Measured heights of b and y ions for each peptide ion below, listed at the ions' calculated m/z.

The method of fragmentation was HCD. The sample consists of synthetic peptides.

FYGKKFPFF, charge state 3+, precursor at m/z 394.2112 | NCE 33
<166.0863, 100> = y1;<624.3504, 24> = b5;<410.2074, 17> = y3;<313.1547, 15> = y2;<771.4188, 9> = b6;<517.2789, 8> = y8++;
<685.3708, 7> = y5;<868.4716, 7> = b7;<496.2554, 6> = b4;<435.7473, 6> = y7++;<870.4872, 5> = y7;<557.2758, 5> = y4;
<434.7394, 5> = b7++;<311.1390, 5> = b2;<813.4658, 3> = y6;<386.2130, 2> = b6++

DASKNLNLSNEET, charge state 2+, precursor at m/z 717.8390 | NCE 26
<593.7886, 100> = b11++;<856.4523, 87> = b8;<629.3253, 58> = b6;<743.3682, 48> = b7;<579.2256, 39> = y5;<943.4843, 32> = b9;
<249.1081, 30> = y2;<1186.5698, 27> = b11;<692.3098, 24> = y6;<120.0655, 24> = y1;<1057.5272, 21> = b10;<658.3099, 21> = b12++;
<187.0713, 20> = b2;<378.1507, 19> = y3;<492.1936, 17> = y4;<516.2413, 15> = b5;<806.3527, 13> = y7;<428.7298, 10> = b8++;
<402.1983, 9> = b4;<274.1034, 9> = b3;<529.2673, 8> = b10++;<624.8069, 5> = y11++;<472.2458, 5> = b9++;<1315.6124, 4> = b12;
<1161.5746, 4> = y10;<372.1878, 3> = b7++;<1248.6067, 3> = y11;<919.4367, 2> = y8;<315.1663, 2> = b6++;<1033.4796, 1> = y9

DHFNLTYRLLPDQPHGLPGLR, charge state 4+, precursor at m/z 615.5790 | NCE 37
<253.0931, 100> = b2;<612.3828, 79> = y6;<442.2773, 47> = y4;<749.4417, 29> = y7;<375.2245, 22> = y7++;<846.4944, 22> = y8;
<175.1190, 19> = y1;<400.1616, 15> = b3;<423.7509, 15> = y8++;<580.7960, 12> = b9++;<736.4077, 11> = y19+++;<637.3380, 11> = b10++;
<555.3613, 9> = y5;<593.8200, 9> = y11++;<524.2540, 7> = b8++;<743.3779, 6> = b12++;<687.3848, 5> = y18+++;<974.5530, 5> = y9;
<514.2045, 5> = b4;<1186.6327, 5> = y11;<685.8644, 4> = b11++;<973.5522, 4> = y17++;<627.2885, 3> = b5;<917.0101, 3> = y16++;
<1273.6688, 3> = b10;<807.4072, 3> = b13++;<650.3621, 3> = y12++;<635.6516, 3> = b16+++;<345.2245, 2> = y3;<487.7802, 2> = y9++;
<1089.5800, 2> = y10;<866.4863, 2> = y15++;<649.3705, 2> = y17+++;<1030.5736, 1> = y18++;<728.3362, 1> = b6;<1160.5847, 1> = b9;
<1485.7485, 1> = b12;<288.2030, 1> = y2;<396.2158, 1> = y11+++;<221.6423, 1> = y4++

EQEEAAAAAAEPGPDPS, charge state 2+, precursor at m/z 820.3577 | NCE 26
<569.2566, 100> = y6;<203.1026, 43> = y2;<698.2991, 17> = y7;<800.3421, 16> = b8;<658.2679, 14> = b6;<871.3792, 12> = b9;
<1071.4589, 11> = b11;<729.3050, 9> = b7;<258.1085, 8> = b2;<942.4163, 8> = b10;<911.4105, 7> = y10;<840.3734, 6> = y9

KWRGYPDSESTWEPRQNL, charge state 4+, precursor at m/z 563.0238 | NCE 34
<627.3573, 100> = y5;<132.1019, 28> = y1;<560.2645, 20> = b9++;<654.3044, 17> = b11++;<603.7805, 15> = b10++;<314.1823, 14> = y5++;
<756.3999, 12> = y6;<452.2272, 11> = b7++;<495.7432, 9> = b8++;<747.3441, 9> = b12++;<691.3674, 9> = b5;<903.4471, 5> = b7;
<942.4792, 4> = y7;<1119.5217, 3> = b9;<788.4202, 2> = b6;<673.8204, 2> = y11++;<394.7137, 2> = b6++;<471.2827, 2> = b3;
<246.1448, 2> = y2;<346.1874, 2> = b5++;<990.4792, 2> = b8;<374.2034, 2> = y3;<471.7432, 1> = y7++;<811.8654, 1> = b13++;
<315.1815, 1> = b2;<625.9639, 1> = b15+++;<1206.5538, 1> = b10

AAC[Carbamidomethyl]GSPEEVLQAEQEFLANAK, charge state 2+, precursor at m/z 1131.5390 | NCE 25
<908.4598, 100> = y16++;<1361.7059, 74> = y12;<1120.5634, 73> = y10;<447.1656, 62> = b5;<403.2299, 59> = y4;<1248.6219, 58> = y11;
<901.3720, 54> = b9;<332.1928, 45> = y3;<1049.5262, 42> = y9;<1815.9124, 40> = y16;<516.3140, 34> = y5;<1014.4561, 31> = b10;
<663.3824, 29> = y6;<802.3036, 27> = b8;<1460.7744, 26> = y13;<920.4836, 25> = y8;<1142.5146, 25> = b11;<1060.5018, 24> = y19++;
<303.1122, 19> = b3;<218.1499, 19> = y2;<792.4250, 18> = y7;<673.2610, 15> = b7;<1213.5518, 14> = b12;<1589.8170, 11> = y14;
<1342.5944, 9> = b13;<360.1336, 8> = b4;<951.9758, 7> = y17++;<980.4866, 6> = y18++;<147.1128, 6> = y1;<1599.6956, 5> = b15;
<544.2184, 4> = b6;<1718.8595, 4> = y15;<1470.6530, 3> = b14;<1959.9658, 3> = y18;<1902.9443, 2> = y17;<1859.8480, 2> = b17;
<143.0815, 2> = b2;<1930.8851, 2> = b18

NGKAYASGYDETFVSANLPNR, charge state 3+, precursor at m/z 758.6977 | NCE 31
<771.4108, 100> = y7;<870.4792, 53> = y8;<386.2090, 45> = y7++;<386.2146, 45> = y3;<684.3787, 31> = y6;<1017.5476, 25> = y9;
<613.3416, 24> = y5;<499.2987, 13> = y4;<175.1190, 13> = y1;<605.3042, 12> = b6;<1027.4480, 11> = b10;<749.3577, 9> = b8;
<534.2671, 9> = b5;<1257.5382, 8> = b12;<1118.5953, 7> = y10;<692.3362, 7> = b7;<912.4210, 7> = b9;<371.2037, 6> = b4;
<514.2276, 5> = b10++;<629.2728, 5> = b12++;<289.1619, 4> = y2;<578.7489, 4> = b11++;<1156.4906, 4> = b11;<1404.6067, 3> = b13;
<300.1666, 3> = b3;<172.0717, 2> = b2

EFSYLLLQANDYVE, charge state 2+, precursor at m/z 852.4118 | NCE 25
<247.1288, 100> = y2;<753.3818, 68> = b6;<148.0604, 58> = y1;<1294.6313, 54> = b11;<866.4658, 50> = b7;<640.2977, 46> = b5;
<838.3577, 39> = y7;<951.4418, 37> = y8;<1457.6947, 25> = b12;<710.2991, 24> = y6;<994.5244, 24> = b8;<1065.5615, 23> = b9;
<527.2136, 10> = b4;<277.1183, 10> = b2;<1064.5259, 9> = y9;<410.1922, 9> = y3;<364.1503, 9> = b3;<525.2191, 9> = y4

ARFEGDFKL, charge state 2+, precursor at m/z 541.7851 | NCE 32
<676.3049, 100> = b6;<823.3734, 33> = b7;<260.1969, 8> = y2;<504.2565, 5> = b4;<407.2653, 5> = y3;<951.4683, 4> = b8;
<561.2780, 2> = b5;<228.1455, 2> = b2;<132.1019, 2> = y1;<375.2139, 1> = b3;<338.6561, 1> = b6++